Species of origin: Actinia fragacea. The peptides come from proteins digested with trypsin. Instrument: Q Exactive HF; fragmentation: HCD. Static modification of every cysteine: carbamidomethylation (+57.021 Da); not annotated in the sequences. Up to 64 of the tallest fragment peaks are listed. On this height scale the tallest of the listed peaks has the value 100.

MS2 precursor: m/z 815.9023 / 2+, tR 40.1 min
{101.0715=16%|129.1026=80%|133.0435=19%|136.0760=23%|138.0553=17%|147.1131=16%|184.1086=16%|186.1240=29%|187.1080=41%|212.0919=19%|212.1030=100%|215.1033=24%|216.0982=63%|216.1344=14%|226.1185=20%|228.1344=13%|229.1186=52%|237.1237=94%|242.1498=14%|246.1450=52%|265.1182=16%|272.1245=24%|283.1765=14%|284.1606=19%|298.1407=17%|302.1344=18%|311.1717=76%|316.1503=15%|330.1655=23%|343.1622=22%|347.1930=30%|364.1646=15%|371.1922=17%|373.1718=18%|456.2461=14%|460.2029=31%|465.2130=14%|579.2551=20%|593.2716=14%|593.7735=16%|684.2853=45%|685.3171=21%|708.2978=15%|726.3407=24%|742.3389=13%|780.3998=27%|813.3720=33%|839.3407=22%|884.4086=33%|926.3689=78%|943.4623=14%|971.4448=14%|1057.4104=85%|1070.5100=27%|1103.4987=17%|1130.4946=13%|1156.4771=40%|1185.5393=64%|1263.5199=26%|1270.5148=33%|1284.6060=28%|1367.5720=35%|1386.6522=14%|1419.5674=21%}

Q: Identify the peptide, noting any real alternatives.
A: SKDEPQGAASVDVTNL
Posterior probability: 0.99

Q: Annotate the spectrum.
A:
101.0715  Imm-Q
216.1344  b2
228.1344  y2-H2O
229.1186  y2-NH3
246.1450  y2
298.1407  DVT-H2O internal
302.1344  SVD internal
316.1503  DVT internal
330.1655  y3-NH3
347.1930  y3
373.1718  KDE internal
460.2029  b4
593.2716  b12^2
593.7735  b12^2 M+1
685.3171  b6
742.3389  b7
813.3720  b8
884.4086  b9
971.4448  b10
1070.5100  b11
1185.5393  b12
1284.6060  b13